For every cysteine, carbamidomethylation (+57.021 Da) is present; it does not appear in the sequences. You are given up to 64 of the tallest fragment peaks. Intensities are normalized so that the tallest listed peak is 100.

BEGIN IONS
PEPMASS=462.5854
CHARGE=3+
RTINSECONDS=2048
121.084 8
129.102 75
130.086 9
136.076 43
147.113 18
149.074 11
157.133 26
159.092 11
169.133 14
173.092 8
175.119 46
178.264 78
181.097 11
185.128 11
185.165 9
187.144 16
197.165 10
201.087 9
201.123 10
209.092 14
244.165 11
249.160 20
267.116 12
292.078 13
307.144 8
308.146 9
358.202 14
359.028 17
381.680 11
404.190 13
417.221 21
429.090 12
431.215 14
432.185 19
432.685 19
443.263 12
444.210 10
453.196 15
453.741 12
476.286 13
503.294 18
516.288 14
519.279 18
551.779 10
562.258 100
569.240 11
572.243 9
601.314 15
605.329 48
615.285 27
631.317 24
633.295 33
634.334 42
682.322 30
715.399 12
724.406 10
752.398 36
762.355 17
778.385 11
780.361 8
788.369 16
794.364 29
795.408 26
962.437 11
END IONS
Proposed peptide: ALVSEWKEPQAK - fairly high, 90%
Modified residues: none | Calculated monoisotopic mass: 1384.7351 Da | Backbone bonds with an ion: 4 of 11
Fragment matches: 129.102: y1-H2O | 157.133: a2 | 147.113: y1 | 601.314: y10++ | 443.263: y4 | 159.092: immonium W | 185.128: b2 | 201.123: y2-NH3 | 551.779: y9++ | 130.086: y1-NH3

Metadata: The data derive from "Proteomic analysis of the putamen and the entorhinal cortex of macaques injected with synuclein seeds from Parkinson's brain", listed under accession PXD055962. Recorded for this sample: organism: Papio (baboon). The peptides result from digestion with trypsin. Spectra were acquired by HCD fragmentation; the instrument was Orbitrap Fusion Lumos.